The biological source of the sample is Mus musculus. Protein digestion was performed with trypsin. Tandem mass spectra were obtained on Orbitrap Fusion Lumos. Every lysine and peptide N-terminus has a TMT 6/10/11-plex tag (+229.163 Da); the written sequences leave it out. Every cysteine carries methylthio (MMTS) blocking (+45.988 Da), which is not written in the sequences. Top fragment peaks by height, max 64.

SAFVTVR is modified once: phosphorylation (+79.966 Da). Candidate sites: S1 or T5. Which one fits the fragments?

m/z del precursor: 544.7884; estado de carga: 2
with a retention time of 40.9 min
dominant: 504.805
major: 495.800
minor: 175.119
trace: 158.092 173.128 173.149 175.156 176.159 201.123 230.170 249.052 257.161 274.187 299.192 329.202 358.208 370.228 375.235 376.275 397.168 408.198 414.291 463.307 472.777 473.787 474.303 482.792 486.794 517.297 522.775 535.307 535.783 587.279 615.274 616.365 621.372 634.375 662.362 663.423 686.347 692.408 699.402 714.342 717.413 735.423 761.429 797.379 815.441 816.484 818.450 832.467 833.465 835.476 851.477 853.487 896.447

For b3 at 615.274, y6 at 692.408 and b4 at 714.342, S1 gives a match and placement on T5 gives none. The answer is S1, corresponding to S(ph)AFVTVR.

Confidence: 0.99
Annotated peaks:
| m/z | ion |
|---|---|
| 175.119 | y1 |
| 274.187 | y2 |
| 375.235 | y3 |
| 474.303 | y4 |
| 621.372 | y5 |
| 692.408 | y6 |
| 397.168 | b1 |
| 615.274 | b3 |
| 714.342 | b4 |
| 158.092 | y1-NH3 |
| 257.161 | y2-NH3 |
| 358.208 | y3-NH3 |
| 370.228 | b2-H3PO4 |
| 517.297 | b3-H3PO4 |
| 616.365 | b4-H3PO4 |
| 717.413 | b5-H3PO4 |
| 797.379 | b5-H2O |
| 816.484 | b6-H3PO4 |
| 896.447 | b6-H2O |
| 587.279 | a3 |
| 686.347 | a4 |
| 495.800 | p-H3PO4++ |
| 535.783 | p-H2O++ |
| 173.128 | int(VT-CO) |
| 201.123 | int(VT) |
| 230.170 | cleaved tag |